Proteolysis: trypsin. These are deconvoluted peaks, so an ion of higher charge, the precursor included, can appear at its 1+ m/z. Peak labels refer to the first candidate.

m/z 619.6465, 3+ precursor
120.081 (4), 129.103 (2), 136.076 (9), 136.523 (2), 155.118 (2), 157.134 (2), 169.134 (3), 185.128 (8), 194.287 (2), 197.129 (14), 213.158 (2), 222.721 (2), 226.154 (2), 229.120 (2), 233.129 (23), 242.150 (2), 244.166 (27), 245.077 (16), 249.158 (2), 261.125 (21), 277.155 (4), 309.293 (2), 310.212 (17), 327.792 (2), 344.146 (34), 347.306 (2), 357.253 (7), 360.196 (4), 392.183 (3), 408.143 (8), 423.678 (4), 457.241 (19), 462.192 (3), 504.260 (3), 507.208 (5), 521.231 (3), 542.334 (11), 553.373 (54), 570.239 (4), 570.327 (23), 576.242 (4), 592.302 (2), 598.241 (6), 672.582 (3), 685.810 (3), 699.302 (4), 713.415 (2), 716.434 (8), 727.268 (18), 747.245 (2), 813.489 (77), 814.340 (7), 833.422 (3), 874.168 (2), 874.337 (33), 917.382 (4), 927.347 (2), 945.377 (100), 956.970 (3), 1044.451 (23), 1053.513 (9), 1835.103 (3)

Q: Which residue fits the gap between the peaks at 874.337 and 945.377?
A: That is a gap of 71.040, so it matches alanine (A) (residue mass 71.037).

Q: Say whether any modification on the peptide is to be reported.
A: Modifications to report: none.

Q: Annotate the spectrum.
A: 244.17 (y2 +PK) | 357.25 (y3 +I) | 553.37 (y5 +PV) | 716.43 (y6 +Y) | 813.49 (y7 +P) | 598.24 (b5) | 727.27 (b6 +E) | 874.34 (b7 +F) | 945.38 (b8 +A) | 1044.45 (b9 +V) | 129.10 (y1-H2O) | 226.15 (y2-H2O) | 570.24 (a5) | 917.38 (a8) | 169.13 (internal VP-CO) | 197.13 (internal VP) | 233.13 (internal PY-CO) | 261.13 (internal PY) | 310.21 (internal PVI) | 570.33 (internal PYPVI) | 120.08 (Imm-F) | 136.08 (Imm-Y)

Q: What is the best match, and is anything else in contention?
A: MDVDHEFAVPYPVIPK (confidence 99%)

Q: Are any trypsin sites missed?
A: No missed cleavages.

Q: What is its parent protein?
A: U4/U6 small nuclear ribonucleoprotein Prp31 (LOC113504382, A0A7E5WNU7, Trichoplusia ni), residues 27 to 42.